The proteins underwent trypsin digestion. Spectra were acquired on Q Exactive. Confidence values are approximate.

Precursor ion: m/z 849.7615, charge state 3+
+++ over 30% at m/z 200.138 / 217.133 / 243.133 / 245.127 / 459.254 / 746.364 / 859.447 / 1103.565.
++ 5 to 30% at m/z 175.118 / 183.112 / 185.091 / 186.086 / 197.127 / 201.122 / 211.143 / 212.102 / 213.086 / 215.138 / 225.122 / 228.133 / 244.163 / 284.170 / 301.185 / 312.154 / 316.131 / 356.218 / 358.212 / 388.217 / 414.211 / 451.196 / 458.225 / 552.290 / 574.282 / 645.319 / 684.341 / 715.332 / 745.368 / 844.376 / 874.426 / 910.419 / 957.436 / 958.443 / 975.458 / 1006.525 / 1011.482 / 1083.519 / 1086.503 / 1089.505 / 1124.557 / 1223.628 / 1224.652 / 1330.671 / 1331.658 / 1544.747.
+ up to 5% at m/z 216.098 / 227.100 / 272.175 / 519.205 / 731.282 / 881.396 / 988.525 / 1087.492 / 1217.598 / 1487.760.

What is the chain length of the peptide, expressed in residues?
24 residues in total.

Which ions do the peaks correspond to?
y2 at 244.163, y3 at 301.185, y4 at 388.217, y5 at 459.254, y6 at 574.282, y7 at 645.319, y8 at 746.364, y9 at 859.447, y10 at 1006.525, y11 at 1103.565, y11 2+ at 552.290, b2 at 243.133, b3 at 356.218, b7 at 745.368, b8 at 874.426, b9 at 975.458, b11 at 1217.598, b2-H2O at 225.122, b9-H2O at 957.436, b9-NH3 at 958.443, b10-H2O at 1086.503, b10-NH3 at 1087.492, a2 at 215.138, LS-H2O internal at 183.112, LS internal at 201.122, LP internal at 211.143, SQ internal at 216.098, PF-CO internal at 217.133, PF internal at 245.127, LPF internal at 358.212, TEIN internal at 458.225

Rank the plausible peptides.
IELSSSQETEINLPFITADASGPK (0.99)
Likely co-fragmented peptide: NIWIPSMYGTYVITPEHLSGDR (3+), giving y1 at 175.118, b2 at 228.133, b3 at 414.211, y6 at 684.341, y9 at 1011.482, y10 at 1124.557, y11 at 1223.628